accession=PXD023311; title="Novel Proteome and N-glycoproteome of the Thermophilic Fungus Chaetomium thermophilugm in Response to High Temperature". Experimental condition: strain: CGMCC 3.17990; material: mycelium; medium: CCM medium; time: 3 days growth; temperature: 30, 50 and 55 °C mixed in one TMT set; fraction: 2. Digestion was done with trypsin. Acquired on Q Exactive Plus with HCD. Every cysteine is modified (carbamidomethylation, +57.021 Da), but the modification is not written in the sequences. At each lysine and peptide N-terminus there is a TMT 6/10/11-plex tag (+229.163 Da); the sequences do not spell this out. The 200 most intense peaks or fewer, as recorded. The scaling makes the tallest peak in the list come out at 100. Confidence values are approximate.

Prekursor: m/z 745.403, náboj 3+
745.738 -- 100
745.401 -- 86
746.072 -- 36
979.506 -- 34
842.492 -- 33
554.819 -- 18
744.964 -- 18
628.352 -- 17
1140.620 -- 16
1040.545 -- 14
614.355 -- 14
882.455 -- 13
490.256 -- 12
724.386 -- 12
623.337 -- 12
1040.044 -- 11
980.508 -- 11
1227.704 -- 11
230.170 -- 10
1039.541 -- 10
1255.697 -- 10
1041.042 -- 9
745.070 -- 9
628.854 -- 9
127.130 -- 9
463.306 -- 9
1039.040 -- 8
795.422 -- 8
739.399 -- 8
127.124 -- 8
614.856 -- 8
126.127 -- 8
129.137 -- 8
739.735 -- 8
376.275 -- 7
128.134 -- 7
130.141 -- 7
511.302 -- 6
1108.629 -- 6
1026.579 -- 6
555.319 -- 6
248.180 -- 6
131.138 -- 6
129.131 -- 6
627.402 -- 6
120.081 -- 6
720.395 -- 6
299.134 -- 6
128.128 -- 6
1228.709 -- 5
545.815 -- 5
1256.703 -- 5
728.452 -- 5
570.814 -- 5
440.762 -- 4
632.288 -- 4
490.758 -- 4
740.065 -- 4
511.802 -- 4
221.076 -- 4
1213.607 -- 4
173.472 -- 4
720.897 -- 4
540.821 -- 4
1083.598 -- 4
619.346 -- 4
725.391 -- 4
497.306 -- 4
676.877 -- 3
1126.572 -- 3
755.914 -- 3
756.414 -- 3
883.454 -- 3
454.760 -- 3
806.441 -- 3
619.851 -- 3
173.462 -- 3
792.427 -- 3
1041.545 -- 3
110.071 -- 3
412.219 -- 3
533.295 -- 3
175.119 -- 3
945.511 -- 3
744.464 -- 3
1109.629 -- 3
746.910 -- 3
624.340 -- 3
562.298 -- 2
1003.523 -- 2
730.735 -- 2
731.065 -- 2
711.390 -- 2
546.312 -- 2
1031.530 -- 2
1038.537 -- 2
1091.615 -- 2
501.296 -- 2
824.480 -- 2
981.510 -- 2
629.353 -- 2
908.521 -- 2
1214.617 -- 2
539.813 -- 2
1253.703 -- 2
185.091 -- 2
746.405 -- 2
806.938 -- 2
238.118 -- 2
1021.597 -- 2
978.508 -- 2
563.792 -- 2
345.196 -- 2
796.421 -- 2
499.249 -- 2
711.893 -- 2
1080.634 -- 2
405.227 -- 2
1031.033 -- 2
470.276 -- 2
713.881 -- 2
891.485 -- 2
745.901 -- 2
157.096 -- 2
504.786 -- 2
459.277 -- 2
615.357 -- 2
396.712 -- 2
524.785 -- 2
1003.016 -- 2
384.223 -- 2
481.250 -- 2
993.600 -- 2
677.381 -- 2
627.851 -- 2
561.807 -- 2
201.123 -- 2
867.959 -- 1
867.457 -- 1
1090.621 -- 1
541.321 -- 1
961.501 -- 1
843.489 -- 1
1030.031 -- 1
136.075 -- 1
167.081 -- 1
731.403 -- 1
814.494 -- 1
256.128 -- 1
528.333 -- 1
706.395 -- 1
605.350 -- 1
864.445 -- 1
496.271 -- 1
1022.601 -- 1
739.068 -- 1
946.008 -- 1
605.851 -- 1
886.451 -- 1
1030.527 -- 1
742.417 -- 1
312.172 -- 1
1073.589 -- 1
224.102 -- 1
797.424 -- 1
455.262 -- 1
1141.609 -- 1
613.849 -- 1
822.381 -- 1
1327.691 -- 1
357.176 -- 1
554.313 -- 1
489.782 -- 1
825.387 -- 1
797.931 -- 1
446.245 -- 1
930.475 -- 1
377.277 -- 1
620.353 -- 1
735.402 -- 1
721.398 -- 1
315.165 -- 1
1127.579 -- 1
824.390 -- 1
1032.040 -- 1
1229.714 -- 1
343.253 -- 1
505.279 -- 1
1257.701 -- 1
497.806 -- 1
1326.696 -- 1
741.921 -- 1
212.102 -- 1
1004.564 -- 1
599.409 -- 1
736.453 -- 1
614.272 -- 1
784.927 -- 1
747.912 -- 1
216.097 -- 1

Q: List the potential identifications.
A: DRPPNVLSFPSATCSK [99%]

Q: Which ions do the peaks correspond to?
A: 120.081 -> imm(F), 126.127 -> reporter ion, 127.124 -> reporter ion, 127.130 -> reporter ion, 128.128 -> reporter ion, 128.134 -> reporter ion, 129.131 -> reporter ion, 129.137 -> reporter ion, 130.141 -> reporter ion, 131.138 -> reporter ion, 157.096 -> int(PS-CO), 167.081 -> int(PS-H2O), 185.091 -> int(PS), 201.123 -> int(LS), 212.102 -> int(PN), 230.170 -> tag ion, 238.118 -> int(PSA-H2O), 256.128 -> int(PSA), 312.172 -> y3++, 345.196 -> b1, 357.176 -> int(PSAT), 376.275 -> y1, 377.277 -> y1 isotope, 396.712 -> b5-NH3++, 405.227 -> b5++, 446.245 -> b6-NH3++, 454.760 -> b6++, 455.262 -> b6++ isotope, 463.306 -> y2, 481.250 -> y7-H2O++, 490.256 -> y7++, 490.758 -> y7++ isotope, 501.296 -> b2, 511.302 -> b7++, 511.802 -> b7++ isotope, 545.815 -> b8-H2O++, 546.312 -> b8-H2O++ isotope, 554.819 -> b8++, 555.319 -> b8++ isotope, 563.792 -> y8++, 619.346 -> b9-H2O++, 619.851 -> b9-H2O++ isotope, 620.353 -> b9-H2O++ 2nd isotope, 623.337 -> y3, 624.340 -> y3 isotope, 628.352 -> b9++, 628.854 -> b9++ isotope, 629.353 -> b9++ 2nd isotope, 676.877 -> b10++, 677.381 -> b10++ isotope, 711.390 -> b11-H2O++, 711.893 -> b11-H2O++ isotope, 720.395 -> b11++, 720.897 -> b11++ isotope, 721.398 -> b11++ 2nd isotope, 724.386 -> y4, 725.391 -> y4 isotope, 739.399 -> prec-H2O+++, 739.735 -> prec-H2O+++ isotope, 740.065 -> prec-H2O+++ 2nd isotope, 745.401 -> prec+++, 745.738 -> prec+++ isotope, 746.072 -> prec+++ 2nd isotope, 746.405 -> prec+++ 3rd isotope, 755.914 -> b12++, 756.414 -> b12++ isotope, 795.422 -> y5, 796.421 -> y5 isotope, 797.424 -> y5 2nd isotope, 806.441 -> b13++, 806.938 -> b13++ isotope, 864.445 -> y6-H2O, 867.457 -> y14++, 867.959 -> y14++ isotope, 882.455 -> y6, 883.454 -> y6 isotope, 886.451 -> b14++, 891.485 -> b6-NH3, 908.521 -> b6, 945.511 -> y15++, 946.008 -> y15++ isotope, 961.501 -> y7-H2O, 979.506 -> y7, 980.508 -> y7 isotope, 981.510 -> y7 2nd isotope, 993.600 -> a7, 1004.564 -> b7-NH3, 1021.597 -> b7, 1022.601 -> b7 isotope, 1080.634 -> a8, 1090.621 -> b8-H2O, 1108.629 -> b8, 1109.629 -> b8 isotope, 1126.572 -> y8, 1127.579 -> y8 isotope, 1213.607 -> y9, 1214.617 -> y9 isotope, 1227.704 -> a9, 1228.709 -> a9 isotope, 1229.714 -> a9 2nd isotope, 1255.697 -> b9, 1256.703 -> b9 isotope, 1257.701 -> b9 2nd isotope, 1326.696 -> y10, 1327.691 -> y10 isotope

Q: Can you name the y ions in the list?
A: y1, y2, y3, y4, y5, y6, y7, y8, y9, y10, y14 and y15.

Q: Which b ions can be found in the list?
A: b1, b2, b5, b6, b7, b8, b9, b10, b11, b12, b13 and b14.

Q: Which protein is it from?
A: Transcriptional activator (CTHT_0014960, G0S1V4, Chaetomium thermophilum), residues 186 to 201.